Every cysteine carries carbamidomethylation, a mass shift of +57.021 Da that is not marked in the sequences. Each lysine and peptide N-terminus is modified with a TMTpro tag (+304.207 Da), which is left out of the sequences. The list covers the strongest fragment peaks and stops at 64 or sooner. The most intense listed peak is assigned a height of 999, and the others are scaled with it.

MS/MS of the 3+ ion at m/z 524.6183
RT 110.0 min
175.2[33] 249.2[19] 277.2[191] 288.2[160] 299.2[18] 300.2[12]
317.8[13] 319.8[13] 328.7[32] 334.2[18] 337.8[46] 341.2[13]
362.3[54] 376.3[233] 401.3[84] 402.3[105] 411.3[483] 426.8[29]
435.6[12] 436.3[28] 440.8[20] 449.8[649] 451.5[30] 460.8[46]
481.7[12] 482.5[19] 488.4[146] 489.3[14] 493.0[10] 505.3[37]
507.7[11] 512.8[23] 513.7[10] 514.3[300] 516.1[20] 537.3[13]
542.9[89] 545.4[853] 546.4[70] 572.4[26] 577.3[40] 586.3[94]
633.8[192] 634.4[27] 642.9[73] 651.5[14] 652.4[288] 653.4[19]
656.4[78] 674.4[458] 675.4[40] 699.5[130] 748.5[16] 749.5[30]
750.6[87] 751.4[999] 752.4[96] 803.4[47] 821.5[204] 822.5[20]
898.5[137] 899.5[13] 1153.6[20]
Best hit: MTDVFEGSIIR (high)
Chemical formula: C63[13C]7H115N15[15N]2O21S
Precursor error: -1.2 ppm
Matched intensity: 90%
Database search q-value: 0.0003
Taxon: Homo sapiens
Observed mass: 1570.833 Da
Residues whose order the peaks leave open: none
Annotation:
* 175.2 = y1
* 288.2 = y2
* 328.7 = y6-18(2+)
* 337.8 = y6(2+)
* 376.3 = b4(2+)
* 401.3 = y3
* 402.3 = y7-18(2+)
* 411.3 = y7(2+)
* 436.3 = b1
* 449.8 = b5(2+)
* 460.8 = y8(2+)
* 488.4 = y4
* 489.3 = y4+i
* 505.3 = b6-18(2+)
* 514.3 = b6(2+)
* 537.3 = b2
* 542.9 = b7(2+)
* 545.4 = y5
* 546.4 = y5+i
* 577.3 = b8-18(2+)
* 586.3 = b8(2+)
* 633.8 = b9-18(2+)
* 642.9 = b9(2+)
* 652.4 = b3
* 653.4 = b3+i
* 656.4 = y6-18
* 674.4 = y6
* 675.4 = y6+i
* 699.5 = b10(2+)
* 751.4 = b4
* 752.4 = b4+i
* 803.4 = y7-18
* 821.5 = y7
* 822.5 = y7+i
* 898.5 = b5
* 899.5 = b5+i
* 1153.6 = b8-18

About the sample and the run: Biological source: Homo sapiens. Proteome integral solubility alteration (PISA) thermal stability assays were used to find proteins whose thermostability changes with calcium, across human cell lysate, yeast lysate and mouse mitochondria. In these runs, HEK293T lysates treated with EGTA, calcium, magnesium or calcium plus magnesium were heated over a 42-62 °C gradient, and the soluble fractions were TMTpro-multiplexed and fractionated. Experimental condition: strain: HEK293T; material: cell lysate, soluble fraction after heating; treatment: thermal gradient 42-62 °C (PISA); fraction: 3. The peptides result from digestion with trypsin. Note that the data were acquired on Orbitrap Eclipse with CID fragmentation. Fragment masses are of low resolution, good to about 0.5 m/z.